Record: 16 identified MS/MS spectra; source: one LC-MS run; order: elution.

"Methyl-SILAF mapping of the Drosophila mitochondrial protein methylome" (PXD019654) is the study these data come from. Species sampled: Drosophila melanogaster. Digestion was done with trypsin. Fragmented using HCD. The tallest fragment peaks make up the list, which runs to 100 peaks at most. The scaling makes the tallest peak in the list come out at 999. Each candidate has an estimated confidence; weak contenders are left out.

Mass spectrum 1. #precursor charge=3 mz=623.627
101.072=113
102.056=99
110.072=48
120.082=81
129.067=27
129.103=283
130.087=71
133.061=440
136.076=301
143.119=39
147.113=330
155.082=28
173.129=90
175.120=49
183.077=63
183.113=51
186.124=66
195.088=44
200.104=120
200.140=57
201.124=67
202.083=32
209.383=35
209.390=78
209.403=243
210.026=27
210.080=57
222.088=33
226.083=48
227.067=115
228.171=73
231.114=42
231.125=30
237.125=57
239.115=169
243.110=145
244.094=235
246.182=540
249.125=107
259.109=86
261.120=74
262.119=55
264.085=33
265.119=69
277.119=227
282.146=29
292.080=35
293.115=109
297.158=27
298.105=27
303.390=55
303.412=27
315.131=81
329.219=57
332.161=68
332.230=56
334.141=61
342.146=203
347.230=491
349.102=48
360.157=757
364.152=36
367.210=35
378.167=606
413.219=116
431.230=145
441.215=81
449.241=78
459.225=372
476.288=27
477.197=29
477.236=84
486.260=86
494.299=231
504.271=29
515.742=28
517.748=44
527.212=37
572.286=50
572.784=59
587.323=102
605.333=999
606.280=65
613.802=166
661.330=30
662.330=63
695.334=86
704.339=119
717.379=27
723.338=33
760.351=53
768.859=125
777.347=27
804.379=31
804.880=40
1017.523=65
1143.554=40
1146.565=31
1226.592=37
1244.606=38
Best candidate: THKHPAQDDLTYEAQN picked at isotope +1
Est. probability: 0.99
Calculated mass: 1866.8497 Da
Measured neutral mass: 1867.859 Da (M+1 peak)
Ion assignments: 133.061 (y1), 136.076 (immonium Y), 244.094 (y2-17), 239.115 (b2), 613.802 (b11-18^2), 243.110 (y2-18), 768.859 (b13^2), 704.339 (b12^2), 101.072 (immonium Q), 102.056 (immonium E), 486.260 (b4-18), 695.334 (b12-18^2), 315.131 (y3-17), 261.120 (y2), 332.161 (y3), 572.784 (b10^2+i), 760.351 (b13-17^2), 572.286 (b10^2), 110.072 (immonium H), 1143.554 (b10), 804.880 (b14^2+i), 1244.606 (b11), 1226.592 (b11-18), 527.212 (int(PAQDD)), 364.152 (int(YEA)), 367.210 (b3), 804.379 (b14^2), 504.271 (b4), 515.742 (b9^2), 297.158 (int(PAQ))

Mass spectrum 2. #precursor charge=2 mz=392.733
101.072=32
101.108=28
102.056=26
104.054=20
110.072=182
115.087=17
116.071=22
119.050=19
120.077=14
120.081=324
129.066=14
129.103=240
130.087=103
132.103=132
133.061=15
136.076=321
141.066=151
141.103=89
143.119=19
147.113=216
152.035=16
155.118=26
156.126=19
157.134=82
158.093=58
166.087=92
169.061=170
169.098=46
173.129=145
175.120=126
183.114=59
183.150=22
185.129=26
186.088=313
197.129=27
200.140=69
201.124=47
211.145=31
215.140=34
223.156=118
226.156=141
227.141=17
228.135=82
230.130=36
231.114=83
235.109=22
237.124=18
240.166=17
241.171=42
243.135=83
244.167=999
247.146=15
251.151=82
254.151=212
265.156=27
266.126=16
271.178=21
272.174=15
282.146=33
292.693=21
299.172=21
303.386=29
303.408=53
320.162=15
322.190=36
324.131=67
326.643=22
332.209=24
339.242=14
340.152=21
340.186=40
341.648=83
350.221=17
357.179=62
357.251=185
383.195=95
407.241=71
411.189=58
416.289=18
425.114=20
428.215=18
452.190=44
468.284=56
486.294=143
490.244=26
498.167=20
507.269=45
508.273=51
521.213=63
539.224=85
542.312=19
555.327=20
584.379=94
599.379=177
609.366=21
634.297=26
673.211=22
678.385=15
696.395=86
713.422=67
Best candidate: ANIEIPK
Est. probability: 0.99
Calculated mass: 783.4491 Da
Measured neutral mass: 783.451 Da
Ion assignments: 244.167 (y2), 186.088 (b2), 129.103 (y1-18), 147.113 (y1), 357.251 (y3), 599.379 (y5), 169.061 (b2-17), 486.294 (y4), 226.156 (y2-18), 130.087 (y1-17), 696.395 (y6-17), 713.422 (y6), 357.179 (int(NIE)), 411.189 (b4-17), 158.093 (a2), 468.284 (y4-18), 340.186 (int(EIP)), 282.146 (b3-17), 101.108 (immonium K), 102.056 (immonium E), 299.172 (b3), 271.178 (a3), 428.215 (b4), 227.141 (y2-17), 339.242 (y3-18)

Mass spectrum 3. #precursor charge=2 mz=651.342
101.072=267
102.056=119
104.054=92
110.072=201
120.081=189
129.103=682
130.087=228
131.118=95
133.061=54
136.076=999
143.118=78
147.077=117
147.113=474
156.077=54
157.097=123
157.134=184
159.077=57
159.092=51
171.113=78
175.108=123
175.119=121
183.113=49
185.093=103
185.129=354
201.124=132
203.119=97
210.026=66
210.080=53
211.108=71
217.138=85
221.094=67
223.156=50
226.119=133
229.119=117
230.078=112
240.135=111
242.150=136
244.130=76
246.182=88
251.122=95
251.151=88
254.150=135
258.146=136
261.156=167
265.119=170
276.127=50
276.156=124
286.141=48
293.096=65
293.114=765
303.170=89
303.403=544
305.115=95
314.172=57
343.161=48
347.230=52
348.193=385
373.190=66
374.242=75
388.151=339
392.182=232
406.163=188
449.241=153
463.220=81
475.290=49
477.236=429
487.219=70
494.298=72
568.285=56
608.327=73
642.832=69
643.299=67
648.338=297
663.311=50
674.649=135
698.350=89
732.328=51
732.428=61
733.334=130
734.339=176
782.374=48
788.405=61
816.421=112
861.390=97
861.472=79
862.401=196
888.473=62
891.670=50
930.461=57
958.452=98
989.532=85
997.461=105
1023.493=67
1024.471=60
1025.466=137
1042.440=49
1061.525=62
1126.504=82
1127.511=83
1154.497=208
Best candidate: SPQQEKETLNK
Est. probability: 0.90
Calculated mass: 1300.6623 Da
Measured neutral mass: 1300.669 Da
Ion assignments: 129.103 (y1-18), 147.113 (y1), 101.072 (immonium Q), 130.087 (y1-17), 261.156 (y2), 157.097 (a2), 102.056 (immonium E), 185.093 (b2), 698.350 (b6), 989.532 (y8), 861.472 (y7), 244.130 (y2-17), 374.242 (y3), 642.832 (precursor-17^2), 732.428 (y6), 475.290 (y4)

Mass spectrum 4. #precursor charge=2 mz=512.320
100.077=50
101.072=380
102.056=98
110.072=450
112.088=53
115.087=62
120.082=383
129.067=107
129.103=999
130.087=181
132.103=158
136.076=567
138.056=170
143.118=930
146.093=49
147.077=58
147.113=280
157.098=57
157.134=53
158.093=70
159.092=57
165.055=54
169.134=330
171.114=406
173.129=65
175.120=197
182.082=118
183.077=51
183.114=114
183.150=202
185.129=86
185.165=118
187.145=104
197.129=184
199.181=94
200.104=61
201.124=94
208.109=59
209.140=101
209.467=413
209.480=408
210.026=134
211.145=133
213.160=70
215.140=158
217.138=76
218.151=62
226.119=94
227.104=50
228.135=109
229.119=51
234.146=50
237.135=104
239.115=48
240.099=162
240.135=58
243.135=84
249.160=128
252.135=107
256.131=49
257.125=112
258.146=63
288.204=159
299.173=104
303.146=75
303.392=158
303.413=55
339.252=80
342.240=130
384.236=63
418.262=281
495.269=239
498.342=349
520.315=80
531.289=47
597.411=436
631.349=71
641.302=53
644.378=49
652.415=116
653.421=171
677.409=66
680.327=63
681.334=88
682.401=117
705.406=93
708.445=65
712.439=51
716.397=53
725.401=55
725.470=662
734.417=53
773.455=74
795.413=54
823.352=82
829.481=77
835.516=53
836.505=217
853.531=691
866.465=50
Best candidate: AVQQVRPIL
Est. probability: 0.99
Calculated mass: 1022.6237 Da
Measured neutral mass: 1022.625 Da
Ion assignments: 143.118 (a2), 853.531 (y7), 725.470 (y6), 597.411 (y5), 171.114 (b2), 101.072 (immonium Q), 498.342 (y4), 836.505 (y7-17), 132.103 (y1), 342.240 (y3), 682.401 (b6), 299.173 (b3), 708.445 (y6-17), 384.236 (int(QVR)), 112.088 (immonium R-17)

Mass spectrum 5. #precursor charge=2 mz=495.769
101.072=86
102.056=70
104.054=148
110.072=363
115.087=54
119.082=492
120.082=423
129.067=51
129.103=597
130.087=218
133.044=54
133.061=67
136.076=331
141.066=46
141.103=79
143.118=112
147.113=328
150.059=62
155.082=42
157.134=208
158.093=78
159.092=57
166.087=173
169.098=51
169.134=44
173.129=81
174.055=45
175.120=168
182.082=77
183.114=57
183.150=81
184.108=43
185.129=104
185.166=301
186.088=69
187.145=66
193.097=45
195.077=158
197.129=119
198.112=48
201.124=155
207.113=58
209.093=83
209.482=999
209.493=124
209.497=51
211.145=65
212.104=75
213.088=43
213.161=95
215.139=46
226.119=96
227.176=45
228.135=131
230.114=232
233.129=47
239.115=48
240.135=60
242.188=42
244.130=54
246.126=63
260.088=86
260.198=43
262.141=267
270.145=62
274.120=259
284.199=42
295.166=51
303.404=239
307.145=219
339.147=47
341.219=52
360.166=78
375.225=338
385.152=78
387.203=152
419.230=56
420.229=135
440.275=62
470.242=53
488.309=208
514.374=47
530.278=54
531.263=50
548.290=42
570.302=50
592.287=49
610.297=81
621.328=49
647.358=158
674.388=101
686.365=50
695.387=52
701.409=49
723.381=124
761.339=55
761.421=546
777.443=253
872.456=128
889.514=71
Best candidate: TQSWLLDK
Est. probability: 0.99
Calculated mass: 989.5182 Da
Measured neutral mass: 989.523 Da
Ion assignments: 129.103 (y1-18), 761.421 (y6), 375.225 (y3), 147.113 (y1), 262.141 (y2), 230.114 (b2), 130.087 (y1-17), 488.309 (y4), 387.203 (int(SWL)), 872.456 (y7-17), 674.388 (y5), 101.072 (immonium Q), 212.104 (b2-18), 159.092 (immonium W), 244.130 (y2-18), 213.088 (b2-17)

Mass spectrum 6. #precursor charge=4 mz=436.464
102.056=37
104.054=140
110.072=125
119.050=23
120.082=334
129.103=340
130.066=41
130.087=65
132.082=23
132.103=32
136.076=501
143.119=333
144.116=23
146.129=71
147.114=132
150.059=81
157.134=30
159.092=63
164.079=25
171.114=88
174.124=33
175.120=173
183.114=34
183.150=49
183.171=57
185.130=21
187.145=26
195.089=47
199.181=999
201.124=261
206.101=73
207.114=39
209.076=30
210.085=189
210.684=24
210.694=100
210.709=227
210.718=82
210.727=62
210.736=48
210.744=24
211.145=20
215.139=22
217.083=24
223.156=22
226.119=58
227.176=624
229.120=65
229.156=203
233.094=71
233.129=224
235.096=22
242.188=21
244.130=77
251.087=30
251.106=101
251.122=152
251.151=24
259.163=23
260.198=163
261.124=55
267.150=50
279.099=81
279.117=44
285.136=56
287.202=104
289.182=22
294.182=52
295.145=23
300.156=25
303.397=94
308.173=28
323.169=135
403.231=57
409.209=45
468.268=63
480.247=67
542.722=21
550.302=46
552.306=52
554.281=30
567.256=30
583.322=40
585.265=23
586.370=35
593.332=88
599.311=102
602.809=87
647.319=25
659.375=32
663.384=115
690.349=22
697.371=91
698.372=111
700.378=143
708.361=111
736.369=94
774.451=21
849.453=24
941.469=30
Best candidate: MFPYPSGNLHMGHVR
Est. probability: 0.95
Calculated mass: 1741.8181 Da
Measured neutral mass: 1741.827 Da
Ion assignments: 136.076 (immonium Y), 120.082 (immonium F), 175.120 (y1), 251.122 (a2), 104.054 (immonium M), 110.072 (immonium H), 599.311 (y5), 736.369 (y6), 602.809 (y11^2), 468.268 (y4), 279.117 (b2), 554.281 (y10^2), 300.156 (y5^2), 849.453 (y7)

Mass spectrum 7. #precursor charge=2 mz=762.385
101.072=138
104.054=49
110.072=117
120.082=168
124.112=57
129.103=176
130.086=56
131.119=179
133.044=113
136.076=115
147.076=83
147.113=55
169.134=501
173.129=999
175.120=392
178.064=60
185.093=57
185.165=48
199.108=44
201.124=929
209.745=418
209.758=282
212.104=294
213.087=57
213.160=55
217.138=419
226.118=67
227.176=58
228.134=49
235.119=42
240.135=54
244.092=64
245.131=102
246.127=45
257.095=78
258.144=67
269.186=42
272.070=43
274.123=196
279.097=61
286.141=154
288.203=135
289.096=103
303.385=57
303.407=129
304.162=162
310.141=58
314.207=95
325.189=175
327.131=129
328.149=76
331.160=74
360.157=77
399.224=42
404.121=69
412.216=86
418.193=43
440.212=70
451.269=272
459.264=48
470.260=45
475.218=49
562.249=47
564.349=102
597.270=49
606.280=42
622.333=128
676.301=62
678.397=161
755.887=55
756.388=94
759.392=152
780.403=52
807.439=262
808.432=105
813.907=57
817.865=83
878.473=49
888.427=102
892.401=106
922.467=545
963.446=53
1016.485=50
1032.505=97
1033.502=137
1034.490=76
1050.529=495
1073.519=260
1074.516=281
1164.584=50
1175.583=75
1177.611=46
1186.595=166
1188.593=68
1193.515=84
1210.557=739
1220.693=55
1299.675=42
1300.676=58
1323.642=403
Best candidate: TVIC(cam)QDENLYIR
Est. probability: 0.99
Calculated mass: 1522.7450 Da
Measured neutral mass: 1522.755 Da
Ion assignments: 173.129 (a2), 201.124 (b2), 1210.557 (y9), 922.467 (y7), 1050.529 (y8), 1323.642 (y10), 175.120 (y1), 451.269 (y3), 807.439 (y6), 274.123 (int(IC(cam))), 678.397 (y5), 101.072 (immonium Q), 1033.502 (y8-17), 288.203 (y2), 136.076 (immonium Y), 133.044 (immonium C(cam)), 289.096 (int(C(cam)Q)), 564.349 (y4), 314.207 (b3), 244.092 (int(QD)), 213.160 (int(VI)), 228.134 (int(NL)), 597.270 (y9-17^2), 185.165 (int(VI-28)), 246.127 (int(IC(cam)-28))

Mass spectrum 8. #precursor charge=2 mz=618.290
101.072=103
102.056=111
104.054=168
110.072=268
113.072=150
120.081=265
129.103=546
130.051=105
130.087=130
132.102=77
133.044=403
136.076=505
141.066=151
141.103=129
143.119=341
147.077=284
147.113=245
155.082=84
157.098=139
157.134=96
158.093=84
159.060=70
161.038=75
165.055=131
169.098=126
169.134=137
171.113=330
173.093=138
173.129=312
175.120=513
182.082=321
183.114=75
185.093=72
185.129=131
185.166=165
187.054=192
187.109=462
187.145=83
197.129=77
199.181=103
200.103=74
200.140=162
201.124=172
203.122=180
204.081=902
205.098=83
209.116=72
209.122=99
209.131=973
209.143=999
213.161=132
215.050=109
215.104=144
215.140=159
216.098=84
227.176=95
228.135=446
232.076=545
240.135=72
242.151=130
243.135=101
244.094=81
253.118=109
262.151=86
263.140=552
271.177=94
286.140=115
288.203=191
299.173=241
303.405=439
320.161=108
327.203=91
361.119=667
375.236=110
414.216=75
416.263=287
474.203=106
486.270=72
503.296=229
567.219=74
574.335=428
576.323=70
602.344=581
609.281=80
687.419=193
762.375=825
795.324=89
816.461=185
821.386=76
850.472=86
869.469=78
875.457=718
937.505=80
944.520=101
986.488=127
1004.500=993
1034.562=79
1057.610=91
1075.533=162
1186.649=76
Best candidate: C(cam)AELC(cam)WQLR
Est. probability: 0.99
Calculated mass: 1234.5587 Da
Measured neutral mass: 1234.565 Da
Ion assignments: 1004.500 (y7), 204.081 (a2), 762.375 (y5), 875.457 (y6), 361.119 (b3), 602.344 (y4), 232.076 (b2), 175.120 (y1), 133.044 (a1), 416.263 (y3), 288.203 (y2), 1075.533 (y8), 986.488 (y7-18), 102.056 (immonium E), 474.203 (b4), 101.072 (immonium Q), 271.177 (y2-17), 158.093 (y1-17), 609.281 (precursor-18^2)

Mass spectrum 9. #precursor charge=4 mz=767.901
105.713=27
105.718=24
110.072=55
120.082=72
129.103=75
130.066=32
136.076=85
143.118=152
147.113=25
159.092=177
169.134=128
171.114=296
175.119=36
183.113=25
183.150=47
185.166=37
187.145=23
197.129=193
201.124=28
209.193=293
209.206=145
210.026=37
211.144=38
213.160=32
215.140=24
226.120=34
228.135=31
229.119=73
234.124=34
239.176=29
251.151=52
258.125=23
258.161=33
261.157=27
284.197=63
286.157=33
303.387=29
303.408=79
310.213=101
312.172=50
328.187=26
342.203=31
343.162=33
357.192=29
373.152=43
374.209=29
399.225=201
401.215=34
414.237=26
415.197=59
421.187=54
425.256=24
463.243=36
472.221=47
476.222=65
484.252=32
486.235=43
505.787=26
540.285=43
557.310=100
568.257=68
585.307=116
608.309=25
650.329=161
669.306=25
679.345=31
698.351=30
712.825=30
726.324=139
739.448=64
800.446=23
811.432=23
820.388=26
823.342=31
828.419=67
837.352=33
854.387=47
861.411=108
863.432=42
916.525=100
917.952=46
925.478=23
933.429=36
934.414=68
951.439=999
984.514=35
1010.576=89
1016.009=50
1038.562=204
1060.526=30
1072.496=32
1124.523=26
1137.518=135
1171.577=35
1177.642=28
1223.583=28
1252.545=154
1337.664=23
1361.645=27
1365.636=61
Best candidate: AGVDVTREPIPVLPTVHYNM(ox)GGVPTNYR
Est. probability: 0.90
Calculated mass: 3067.5549 Da
Measured neutral mass: 3067.575 Da
Ion assignments: 1038.562 (b10), 650.329 (y5), 861.411 (y15^2), 136.076 (immonium Y), 828.419 (b8), 110.072 (immonium H), 1016.009 (y18^2), 917.952 (y16^2), 463.243 (b9^2), 175.119 (y1), 343.162 (b4), 228.135 (b3), 1060.526 (y10-64), 712.825 (y12^2), 1223.583 (y11-64), 1124.523 (y10), 925.478 (b9)

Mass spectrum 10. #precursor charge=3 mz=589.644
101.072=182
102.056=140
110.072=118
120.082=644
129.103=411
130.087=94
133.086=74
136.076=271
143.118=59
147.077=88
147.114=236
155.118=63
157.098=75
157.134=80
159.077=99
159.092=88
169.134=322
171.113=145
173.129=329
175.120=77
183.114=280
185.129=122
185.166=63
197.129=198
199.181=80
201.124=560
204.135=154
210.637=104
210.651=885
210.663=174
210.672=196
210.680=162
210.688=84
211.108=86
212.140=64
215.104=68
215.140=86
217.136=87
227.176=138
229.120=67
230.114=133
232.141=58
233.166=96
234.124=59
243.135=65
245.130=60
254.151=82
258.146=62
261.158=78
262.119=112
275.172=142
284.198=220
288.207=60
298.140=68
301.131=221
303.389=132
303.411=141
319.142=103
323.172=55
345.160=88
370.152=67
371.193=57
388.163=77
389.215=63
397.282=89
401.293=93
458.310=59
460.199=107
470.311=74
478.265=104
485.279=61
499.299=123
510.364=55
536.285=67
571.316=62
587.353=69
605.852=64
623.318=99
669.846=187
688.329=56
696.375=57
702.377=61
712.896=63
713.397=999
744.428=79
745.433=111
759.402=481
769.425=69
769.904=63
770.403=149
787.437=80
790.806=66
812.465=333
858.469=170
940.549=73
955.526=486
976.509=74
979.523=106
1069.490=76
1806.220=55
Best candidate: EVSILRPSDFSFNAGK
Est. probability: 0.99
Calculated mass: 1765.8999 Da
Measured neutral mass: 1765.910 Da
Ion assignments: 120.082 (immonium F), 201.124 (a2), 129.103 (y1-18), 147.114 (y1), 669.846 (y12^2), 204.135 (y2), 275.172 (y3), 102.056 (a1), 979.523 (b9-18), 623.318 (y6), 130.087 (y1-17), 211.108 (b2-18), 1069.490 (y10), 470.311 (int(SILR)), 298.140 (b3-18), 536.285 (y5), 229.120 (b2), 769.904 (y14^2), 389.215 (y4), 258.146 (y3-17)

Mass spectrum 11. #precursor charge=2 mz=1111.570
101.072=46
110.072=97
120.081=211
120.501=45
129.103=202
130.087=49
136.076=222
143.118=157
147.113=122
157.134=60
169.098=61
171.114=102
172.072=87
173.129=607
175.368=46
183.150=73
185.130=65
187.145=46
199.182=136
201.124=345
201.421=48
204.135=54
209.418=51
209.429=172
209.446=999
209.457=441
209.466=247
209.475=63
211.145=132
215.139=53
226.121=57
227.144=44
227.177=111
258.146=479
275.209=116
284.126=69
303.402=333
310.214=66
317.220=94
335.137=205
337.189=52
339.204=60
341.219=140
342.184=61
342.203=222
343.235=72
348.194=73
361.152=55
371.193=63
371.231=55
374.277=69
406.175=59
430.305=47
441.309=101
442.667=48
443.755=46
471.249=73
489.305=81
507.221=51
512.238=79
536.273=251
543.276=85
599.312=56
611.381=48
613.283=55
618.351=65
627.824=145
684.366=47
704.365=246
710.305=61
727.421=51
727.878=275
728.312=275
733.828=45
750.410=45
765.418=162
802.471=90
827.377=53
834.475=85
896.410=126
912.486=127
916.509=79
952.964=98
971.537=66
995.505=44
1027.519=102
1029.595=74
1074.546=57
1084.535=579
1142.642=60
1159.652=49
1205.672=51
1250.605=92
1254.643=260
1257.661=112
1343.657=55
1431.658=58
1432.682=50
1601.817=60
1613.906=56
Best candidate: GNYATLTDKDVAHFEQ(deam)LLGK picked at isotope +1
Est. probability: 0.90
Calculated mass: 2220.1063 Da
Measured neutral mass: 2221.125 Da (M+1 peak)
Ion assignments: 136.076 (immonium Y), 120.081 (immonium F), 335.137 (b3), 129.103 (y1-18), 896.410 (b16^2), 147.113 (y1), 1257.661 (y11), 952.964 (b17^2), 110.072 (immonium H), 317.220 (y3), 172.072 (b2), 1601.817 (y14), 406.175 (b4), 204.135 (y2), 507.221 (b5), 130.087 (y1-17), 684.366 (y12-18^2), 430.305 (y4)

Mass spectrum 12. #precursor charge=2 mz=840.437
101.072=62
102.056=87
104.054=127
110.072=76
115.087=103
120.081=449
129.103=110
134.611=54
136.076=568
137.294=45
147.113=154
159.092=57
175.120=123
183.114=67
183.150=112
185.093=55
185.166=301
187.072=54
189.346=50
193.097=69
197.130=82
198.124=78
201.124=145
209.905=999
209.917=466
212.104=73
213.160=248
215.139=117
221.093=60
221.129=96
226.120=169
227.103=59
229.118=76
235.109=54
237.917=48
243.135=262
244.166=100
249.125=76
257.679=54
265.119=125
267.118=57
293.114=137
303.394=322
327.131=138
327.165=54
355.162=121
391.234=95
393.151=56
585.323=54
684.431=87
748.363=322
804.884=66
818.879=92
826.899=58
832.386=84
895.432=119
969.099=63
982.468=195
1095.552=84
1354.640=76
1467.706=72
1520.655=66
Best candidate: LVIDGSISFPFNDGAK
Est. probability: 0.90
Calculated mass: 1678.8566 Da
Measured neutral mass: 1678.859 Da
Ion assignments: 120.081 (immonium F), 748.363 (y7), 185.166 (a2), 213.160 (b2), 982.468 (y9), 147.113 (y1), 201.124 (y2-17), 895.432 (y8), 129.103 (y1-18), 1095.552 (y10), 1354.640 (y13), 1467.706 (y14), 585.323 (b6)

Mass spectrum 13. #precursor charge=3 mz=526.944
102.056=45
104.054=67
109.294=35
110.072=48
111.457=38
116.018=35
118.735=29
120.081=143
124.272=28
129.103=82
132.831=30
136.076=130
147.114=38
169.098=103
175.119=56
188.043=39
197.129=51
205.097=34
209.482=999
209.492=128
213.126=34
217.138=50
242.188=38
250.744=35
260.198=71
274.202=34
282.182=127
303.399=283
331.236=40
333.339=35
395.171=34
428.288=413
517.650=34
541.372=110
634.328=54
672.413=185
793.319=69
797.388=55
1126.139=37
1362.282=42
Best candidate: FGLEGC(cam)EIMIPALK picked at isotope +1
Est. probability: 0.99
Calculated mass: 1576.7993 Da
Measured neutral mass: 1577.810 Da (M+1 peak)
Ion assignments: 428.288 (y4), 672.413 (y6), 120.081 (immonium F), 282.182 (int(IPA)), 541.372 (y5), 129.103 (y1-18), 260.198 (y2), 793.319 (b7), 104.054 (immonium M), 102.056 (immonium E), 331.236 (y3), 147.114 (y1), 242.188 (y2-18), 205.097 (b2)

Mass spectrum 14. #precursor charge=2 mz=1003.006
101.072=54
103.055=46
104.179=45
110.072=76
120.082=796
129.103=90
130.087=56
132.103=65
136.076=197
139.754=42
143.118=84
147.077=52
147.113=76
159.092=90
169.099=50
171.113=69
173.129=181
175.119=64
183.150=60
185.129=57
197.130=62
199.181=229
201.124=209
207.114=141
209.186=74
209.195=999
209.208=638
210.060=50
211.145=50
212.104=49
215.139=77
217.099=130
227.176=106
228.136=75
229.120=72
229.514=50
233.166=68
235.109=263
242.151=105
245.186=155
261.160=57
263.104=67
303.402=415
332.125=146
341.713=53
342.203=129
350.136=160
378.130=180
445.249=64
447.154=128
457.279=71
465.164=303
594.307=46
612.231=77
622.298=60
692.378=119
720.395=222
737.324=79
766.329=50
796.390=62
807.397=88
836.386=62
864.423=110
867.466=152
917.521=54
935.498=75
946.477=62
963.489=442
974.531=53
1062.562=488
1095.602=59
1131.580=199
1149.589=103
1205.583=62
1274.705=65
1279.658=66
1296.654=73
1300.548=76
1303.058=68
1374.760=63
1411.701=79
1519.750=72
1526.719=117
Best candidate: ILDVNHDGVVSFDDFSLL
Est. probability: 0.99
Calculated mass: 2003.9840 Da
Measured neutral mass: 2003.997 Da
Ion assignments: 120.082 (immonium F), 1062.562 (b10), 963.489 (b9), 465.164 (int(SFDD)), 199.181 (a2), 1131.580 (b11-18), 378.130 (int(FDD)), 350.136 (int(SFD)), 245.186 (y2), 332.125 (int(SFD-18)), 342.203 (b3), 692.378 (b6), 1526.719 (b14), 864.423 (b8), 227.176 (b2), 1149.589 (b11), 807.397 (b7), 1411.701 (b13), 110.072 (immonium H), 935.498 (a9), 1296.654 (b12), 132.103 (y1), 946.477 (b9-17), 594.307 (y5)

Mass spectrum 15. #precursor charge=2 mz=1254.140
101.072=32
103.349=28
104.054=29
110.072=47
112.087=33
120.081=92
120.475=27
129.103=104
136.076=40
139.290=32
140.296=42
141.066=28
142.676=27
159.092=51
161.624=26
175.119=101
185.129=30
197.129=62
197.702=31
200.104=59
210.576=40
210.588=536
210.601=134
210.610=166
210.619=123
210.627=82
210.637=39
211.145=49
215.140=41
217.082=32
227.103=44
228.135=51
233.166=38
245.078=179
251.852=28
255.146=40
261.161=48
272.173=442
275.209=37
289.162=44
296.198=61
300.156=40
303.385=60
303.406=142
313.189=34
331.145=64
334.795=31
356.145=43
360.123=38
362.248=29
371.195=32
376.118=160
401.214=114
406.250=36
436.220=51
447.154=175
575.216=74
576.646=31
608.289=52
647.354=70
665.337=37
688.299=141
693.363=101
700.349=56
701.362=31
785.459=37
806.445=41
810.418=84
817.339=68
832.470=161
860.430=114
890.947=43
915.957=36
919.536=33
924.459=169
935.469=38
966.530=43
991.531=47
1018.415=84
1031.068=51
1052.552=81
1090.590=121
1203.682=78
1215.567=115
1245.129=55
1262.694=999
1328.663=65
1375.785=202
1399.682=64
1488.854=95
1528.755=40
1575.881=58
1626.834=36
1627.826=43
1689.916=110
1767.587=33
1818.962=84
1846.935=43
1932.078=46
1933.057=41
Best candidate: DEMAQLENSLLPLKNYFVEPR picked at isotope +1
Est. probability: 0.99
Calculated mass: 2505.2574 Da
Measured neutral mass: 2506.265 Da (M+1 peak)
Ion assignments: 1262.694 (y10), 272.173 (y2), 1375.785 (y11), 245.078 (b2), 447.154 (b4), 924.459 (y7), 376.118 (b3), 688.299 (b6), 401.214 (y3), 1689.916 (y14), 175.119 (y1), 1488.854 (y12), 120.081 (immonium F), 810.418 (y6), 1018.415 (b9), 1818.962 (y15), 1052.552 (y8), 575.216 (b5), 647.354 (y5), 817.339 (b7), 331.145 (int(MAQ)), 200.104 (int(AQ)), 1575.881 (y13), 1245.129 (precursor-17^2), 211.145 (int(LP)), 1932.078 (y16), 227.103 (int(EP)), 966.530 (y16^2), 136.076 (immonium Y), 255.146 (y2-17), 313.189 (int(AQL)), 112.087 (immonium R-17), 101.072 (immonium Q), 217.082 (a2), 371.195 (int(QLE)), 104.054 (immonium M)

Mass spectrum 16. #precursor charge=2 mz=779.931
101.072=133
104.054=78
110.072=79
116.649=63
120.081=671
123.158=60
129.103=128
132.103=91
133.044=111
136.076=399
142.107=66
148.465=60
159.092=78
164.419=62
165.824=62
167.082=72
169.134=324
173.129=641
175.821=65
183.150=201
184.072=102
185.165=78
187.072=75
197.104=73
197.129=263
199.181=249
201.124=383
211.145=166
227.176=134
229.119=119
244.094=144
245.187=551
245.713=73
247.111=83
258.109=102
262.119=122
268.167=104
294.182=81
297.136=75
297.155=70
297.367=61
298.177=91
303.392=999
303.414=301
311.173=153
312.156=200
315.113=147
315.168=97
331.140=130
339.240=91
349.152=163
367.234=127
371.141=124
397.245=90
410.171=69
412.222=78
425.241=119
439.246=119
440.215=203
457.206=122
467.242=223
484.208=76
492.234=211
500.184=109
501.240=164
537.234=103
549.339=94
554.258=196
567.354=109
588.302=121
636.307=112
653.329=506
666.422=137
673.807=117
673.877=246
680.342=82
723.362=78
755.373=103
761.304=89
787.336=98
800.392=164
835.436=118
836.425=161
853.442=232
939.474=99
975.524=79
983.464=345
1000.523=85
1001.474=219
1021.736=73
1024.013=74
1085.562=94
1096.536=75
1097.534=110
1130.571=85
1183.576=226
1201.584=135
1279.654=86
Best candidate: SLPVNENVFNSLIL
Est. probability: 0.99
Calculated mass: 1557.8403 Da
Measured neutral mass: 1557.847 Da
Ion assignments: 120.081 (immonium F), 173.129 (a2), 245.187 (y2), 653.329 (int(PVNENV)), 201.124 (b2), 853.442 (b8), 1183.576 (b11-18), 440.215 (int(PVNE)), 554.258 (int(PVNEN)), 349.152 (int(FNS)), 836.425 (b8-17), 311.173 (int(PVN)), 1201.584 (b11), 227.176 (y2-18), 331.140 (int(FNS-18)), 457.206 (int(VNEN)), 835.436 (b8-18), 1097.534 (b10-17), 315.168 (int(NSL)), 132.103 (y1), 298.177 (b3), 397.245 (b4), 1000.523 (b9), 1096.536 (b10-18), 297.155 (int(NSL-18))